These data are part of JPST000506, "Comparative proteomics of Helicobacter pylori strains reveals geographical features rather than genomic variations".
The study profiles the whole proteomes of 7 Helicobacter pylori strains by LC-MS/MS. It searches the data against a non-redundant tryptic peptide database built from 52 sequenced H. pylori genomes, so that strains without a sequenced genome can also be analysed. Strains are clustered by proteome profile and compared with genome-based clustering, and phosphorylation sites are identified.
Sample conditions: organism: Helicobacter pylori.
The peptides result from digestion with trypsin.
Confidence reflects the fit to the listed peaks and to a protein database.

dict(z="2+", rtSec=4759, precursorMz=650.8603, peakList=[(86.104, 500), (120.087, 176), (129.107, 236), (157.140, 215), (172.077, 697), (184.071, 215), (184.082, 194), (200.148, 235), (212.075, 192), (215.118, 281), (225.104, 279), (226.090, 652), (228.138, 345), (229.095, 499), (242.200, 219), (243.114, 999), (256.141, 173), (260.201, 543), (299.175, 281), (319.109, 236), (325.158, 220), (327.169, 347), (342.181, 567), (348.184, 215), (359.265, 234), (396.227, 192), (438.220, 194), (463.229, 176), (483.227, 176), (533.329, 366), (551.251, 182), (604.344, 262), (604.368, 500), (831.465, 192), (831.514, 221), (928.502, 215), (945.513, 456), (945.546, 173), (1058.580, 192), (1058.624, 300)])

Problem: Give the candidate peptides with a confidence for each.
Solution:
1. NGALNNIASSVLK 99%

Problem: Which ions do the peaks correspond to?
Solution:
* 129.107 = y1-H2O
* 172.077 = b2
* 215.118 = a3
* 225.104 = b3-H2O
* 226.090 = b3-NH3
* 228.138 = int LN
* 229.095 = int NN
* 243.114 = b3
* 260.201 = y2
* 299.175 = int ALN
* 342.181 = int LNN
* 359.265 = y3
* 533.329 = y5
* 604.368 = y6
* 831.514 = y8
* 928.502 = y9-NH3
* 945.546 = y9
* 1058.624 = y10

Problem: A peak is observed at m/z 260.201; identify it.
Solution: m/z 260.201 is identified as y2, representing the last 2 residues (LK), charge 1+.